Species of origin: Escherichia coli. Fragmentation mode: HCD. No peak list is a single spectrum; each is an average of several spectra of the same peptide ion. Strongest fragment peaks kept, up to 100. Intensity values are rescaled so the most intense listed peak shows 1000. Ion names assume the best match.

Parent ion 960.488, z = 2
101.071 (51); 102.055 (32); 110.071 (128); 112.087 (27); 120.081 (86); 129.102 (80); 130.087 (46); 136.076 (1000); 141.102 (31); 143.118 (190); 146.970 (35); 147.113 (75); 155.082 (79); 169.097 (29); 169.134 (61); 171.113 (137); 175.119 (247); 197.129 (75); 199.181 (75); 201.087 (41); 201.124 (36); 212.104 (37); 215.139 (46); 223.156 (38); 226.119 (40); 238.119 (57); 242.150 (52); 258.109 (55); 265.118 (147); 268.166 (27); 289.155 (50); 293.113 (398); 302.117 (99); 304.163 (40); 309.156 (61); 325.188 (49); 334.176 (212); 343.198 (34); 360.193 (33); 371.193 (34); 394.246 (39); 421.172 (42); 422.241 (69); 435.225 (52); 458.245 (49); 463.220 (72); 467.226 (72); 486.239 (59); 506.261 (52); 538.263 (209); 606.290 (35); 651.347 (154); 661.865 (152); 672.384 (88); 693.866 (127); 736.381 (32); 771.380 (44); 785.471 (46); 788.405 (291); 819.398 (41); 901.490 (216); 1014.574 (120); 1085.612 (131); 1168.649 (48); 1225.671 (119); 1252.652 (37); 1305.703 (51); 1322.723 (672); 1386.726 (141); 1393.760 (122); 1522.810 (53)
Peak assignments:
y1 +R 175.119
y2 +E 304.163
y3 +Y 467.226
y4 +A 538.263
y5 +I 651.347
y6 +H 788.405
y7 +L 901.490
y8 +L 1014.574
y9 +A 1085.612
y12 +PGM(+15.99) 1386.726
y12^2+ 693.866
b2 +GI 171.113
b3 +Y 334.176
b4 +E 463.220
y6-NH3 771.380
y10-CH4SO 1168.649
y11-CH4SO 1225.671
y12-CH4SO 1322.723
y12-CH4SO^2+ 661.865
y13-CH4SO 1393.760
y14-CH4SO 1522.810
a2 143.118
a4 435.225
internal AP-CO 141.102
internal PG 155.082
internal AP 169.097
internal EA 201.087
internal APG 226.119
internal YE-CO 265.118
internal YE 293.113
internal PGM(+15.99) 302.117
internal PGM(+15.99)AL 486.239
E immonium 102.055
H immonium 110.071
R-NH3 immonium 112.087
Y immonium 136.076
Proposed peptide: GIYEAPGM(+15.99)ALLHIAYER, 0.99
Modified residues: oxidation on M8
Elemental formula: C87H134N22O25S
Intensity explained: 76%
Bond coverage: 13 of 16
From protein: Argininosuccinate synthase (argG, P0A6E4)
Location: 290-306
Protein's organism: Escherichia coli
Order not fixed by the main ion series: G1-I2, P6-M8